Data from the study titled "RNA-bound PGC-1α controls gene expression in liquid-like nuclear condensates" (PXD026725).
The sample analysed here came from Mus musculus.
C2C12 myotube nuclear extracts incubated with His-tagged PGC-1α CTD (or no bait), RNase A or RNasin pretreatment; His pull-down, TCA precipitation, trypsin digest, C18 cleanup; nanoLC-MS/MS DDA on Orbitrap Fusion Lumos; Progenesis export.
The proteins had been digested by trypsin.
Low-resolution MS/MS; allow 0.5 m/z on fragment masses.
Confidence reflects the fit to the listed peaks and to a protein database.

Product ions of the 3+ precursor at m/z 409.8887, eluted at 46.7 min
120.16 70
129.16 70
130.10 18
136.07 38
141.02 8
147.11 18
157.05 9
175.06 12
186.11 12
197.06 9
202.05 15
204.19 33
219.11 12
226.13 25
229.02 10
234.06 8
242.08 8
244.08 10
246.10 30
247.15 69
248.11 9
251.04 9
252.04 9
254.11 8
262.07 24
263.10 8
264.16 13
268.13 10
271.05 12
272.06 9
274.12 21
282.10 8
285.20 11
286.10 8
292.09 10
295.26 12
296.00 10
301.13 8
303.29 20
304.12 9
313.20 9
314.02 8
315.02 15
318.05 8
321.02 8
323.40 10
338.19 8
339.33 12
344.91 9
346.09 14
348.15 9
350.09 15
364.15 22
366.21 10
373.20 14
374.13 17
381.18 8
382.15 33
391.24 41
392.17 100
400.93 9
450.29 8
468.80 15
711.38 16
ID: QYPKFNFVGK, probability 99%
PTMs: none; Elemental formula: C60H86N14O14; Monoisotopic mass: 1226.6448 Da; Precursor error: -0.4 ppm; Bonds covered: 6 of 9; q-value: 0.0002; Order not fixed by the main ion series: Q1-Y2, P3-K4, F5-N6
Peaks accounted for: imm. F (120.16), y_1-18 (129.16), imm. Y (136.07), y_1 (147.11), y_2 (204.19), a_2 (264.16), y_3-18 (285.20), b_2 (292.09), y_3 (303.29), y_4 (450.29), y_8^2+ (468.80), y_6 (711.38)